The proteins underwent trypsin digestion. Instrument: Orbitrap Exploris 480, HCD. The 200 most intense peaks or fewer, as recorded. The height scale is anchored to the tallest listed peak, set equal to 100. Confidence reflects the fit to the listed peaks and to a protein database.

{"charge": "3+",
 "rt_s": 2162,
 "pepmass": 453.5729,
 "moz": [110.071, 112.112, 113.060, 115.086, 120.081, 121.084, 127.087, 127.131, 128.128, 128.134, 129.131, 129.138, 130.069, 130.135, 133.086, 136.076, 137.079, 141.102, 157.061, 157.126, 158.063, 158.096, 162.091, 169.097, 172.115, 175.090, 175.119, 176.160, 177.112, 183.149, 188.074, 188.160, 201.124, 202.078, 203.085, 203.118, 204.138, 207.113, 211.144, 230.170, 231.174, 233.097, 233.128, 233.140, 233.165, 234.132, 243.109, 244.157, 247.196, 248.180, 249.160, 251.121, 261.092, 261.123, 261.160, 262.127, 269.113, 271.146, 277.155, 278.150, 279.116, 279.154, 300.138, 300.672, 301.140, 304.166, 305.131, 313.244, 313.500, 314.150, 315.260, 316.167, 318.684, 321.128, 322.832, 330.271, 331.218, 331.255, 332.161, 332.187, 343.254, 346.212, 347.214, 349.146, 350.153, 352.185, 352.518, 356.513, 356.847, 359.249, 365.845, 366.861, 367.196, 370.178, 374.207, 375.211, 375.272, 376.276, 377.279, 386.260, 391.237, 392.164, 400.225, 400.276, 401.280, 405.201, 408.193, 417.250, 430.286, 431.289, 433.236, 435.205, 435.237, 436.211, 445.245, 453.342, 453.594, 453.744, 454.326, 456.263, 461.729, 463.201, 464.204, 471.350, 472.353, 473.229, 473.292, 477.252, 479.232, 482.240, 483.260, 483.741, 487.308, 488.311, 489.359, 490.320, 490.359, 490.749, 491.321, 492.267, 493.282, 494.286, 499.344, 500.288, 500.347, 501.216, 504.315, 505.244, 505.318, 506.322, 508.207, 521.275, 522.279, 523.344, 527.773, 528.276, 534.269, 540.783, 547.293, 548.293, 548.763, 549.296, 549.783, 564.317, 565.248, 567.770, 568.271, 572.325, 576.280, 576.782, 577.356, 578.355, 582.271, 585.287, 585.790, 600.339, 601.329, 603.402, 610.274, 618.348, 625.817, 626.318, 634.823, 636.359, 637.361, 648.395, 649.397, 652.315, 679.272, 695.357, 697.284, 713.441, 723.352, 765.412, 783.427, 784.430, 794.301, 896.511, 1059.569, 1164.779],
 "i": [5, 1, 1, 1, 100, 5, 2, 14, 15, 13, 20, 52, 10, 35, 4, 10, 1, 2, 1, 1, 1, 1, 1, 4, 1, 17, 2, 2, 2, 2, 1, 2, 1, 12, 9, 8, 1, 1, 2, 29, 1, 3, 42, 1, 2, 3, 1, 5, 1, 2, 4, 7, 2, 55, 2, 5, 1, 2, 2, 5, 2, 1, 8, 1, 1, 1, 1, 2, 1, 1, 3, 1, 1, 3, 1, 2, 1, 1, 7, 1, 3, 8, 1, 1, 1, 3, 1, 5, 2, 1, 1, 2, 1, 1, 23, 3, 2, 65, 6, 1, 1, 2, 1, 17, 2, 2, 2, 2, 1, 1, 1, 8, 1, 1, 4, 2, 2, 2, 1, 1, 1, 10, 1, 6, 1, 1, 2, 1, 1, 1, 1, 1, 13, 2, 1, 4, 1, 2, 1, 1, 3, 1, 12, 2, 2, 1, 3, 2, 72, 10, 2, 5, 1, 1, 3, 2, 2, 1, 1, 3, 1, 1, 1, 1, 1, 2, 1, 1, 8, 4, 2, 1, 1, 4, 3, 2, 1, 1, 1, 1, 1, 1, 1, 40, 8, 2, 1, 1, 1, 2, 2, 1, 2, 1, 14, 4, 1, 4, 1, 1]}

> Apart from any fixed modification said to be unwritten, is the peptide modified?
Yes, as follows: a TMT 6/10/11-plex tag on K9.

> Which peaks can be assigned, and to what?
376.276 y1; 505.318 y2; 636.359 y3; 318.684 y3^2+; 783.427 y4; 896.511 y5; 1059.569 y6; 203.085 b2; 300.138 b3; 463.201 b4; 576.280 b5; 723.352 b6; 359.249 y1-NH3; 487.308 y2-H2O; 244.157 y2-H2O^2+; 618.348 y3-H2O; 765.412 y4-H2O; 175.090 a2; 435.205 a4; 548.293 a5; 695.357 a6; 141.102 internal AP-CO; 169.097 internal AP; 233.097 internal ME-CO; 233.128 internal PY-CO; 233.165 internal IF-CO; 249.160 internal YI-CO; 251.121 internal FM-CO; 261.092 internal ME; 261.123 internal PY; 261.160 internal IF; 277.155 internal YI; 279.116 internal FM; 332.161 internal APY; 374.207 internal PYI; 445.245 internal APYI; 521.275 internal PYIF; 652.315 internal PYIFM; 120.081 imm F; 136.076 imm Y; 230.170 cleaved tag; 127.131 reporter; 128.128 reporter; 128.134 reporter; 129.131 reporter; 129.138 reporter; 130.135 reporter; 121.084 imm F iso1; 137.079 imm Y iso1; 231.174 cleaved tag iso1; 234.132 internal PY-CO iso1; 262.127 internal PY iso1; 301.140 b3 iso1; 375.211 internal PYI iso1; 377.279 y1 iso1; 436.211 a4 iso1; 464.204 b4 iso1; 488.311 y2-H2O iso1; 506.322 y2 iso1; 522.279 internal PYIF iso1; 549.296 a5 iso1; 637.361 y3 iso1; 784.430 y4 iso1

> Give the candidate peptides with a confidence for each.
MAPYIFMEK[TMT6plex]
Chance of being right: 99%